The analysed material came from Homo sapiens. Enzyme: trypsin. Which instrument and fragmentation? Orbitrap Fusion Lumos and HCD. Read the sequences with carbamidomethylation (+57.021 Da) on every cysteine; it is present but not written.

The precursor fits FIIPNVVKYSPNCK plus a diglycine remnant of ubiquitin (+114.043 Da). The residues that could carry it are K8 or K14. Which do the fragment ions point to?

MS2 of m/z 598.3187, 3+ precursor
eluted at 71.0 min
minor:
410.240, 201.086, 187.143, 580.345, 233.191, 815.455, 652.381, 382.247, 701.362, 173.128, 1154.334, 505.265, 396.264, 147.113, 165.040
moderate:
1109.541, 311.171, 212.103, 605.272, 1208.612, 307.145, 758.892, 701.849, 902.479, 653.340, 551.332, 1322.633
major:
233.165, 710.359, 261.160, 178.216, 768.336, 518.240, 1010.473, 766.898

A modification at K8 accounts for y4 at 518.240, y5 at 605.272 and y6 at 768.336, whereas one at K14 does not. The site of modification is K8; the peptide is FIIPNVVK[GG]YSPNCK.

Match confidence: near certain, 99%
Identified fragments:
y1	147.113
y2	307.145
y4	518.240
y5	605.272
y6	768.336
y7	1010.473
y8	1109.541
y9	1208.612
y11^2+	710.359
y12^2+	766.898
b2	261.160
y11-NH3^2+	701.849
a2	233.165
int(PN)	212.103
int(PNV)	311.171
int(PNVV)	410.240
int(PNVVK[GG])	652.381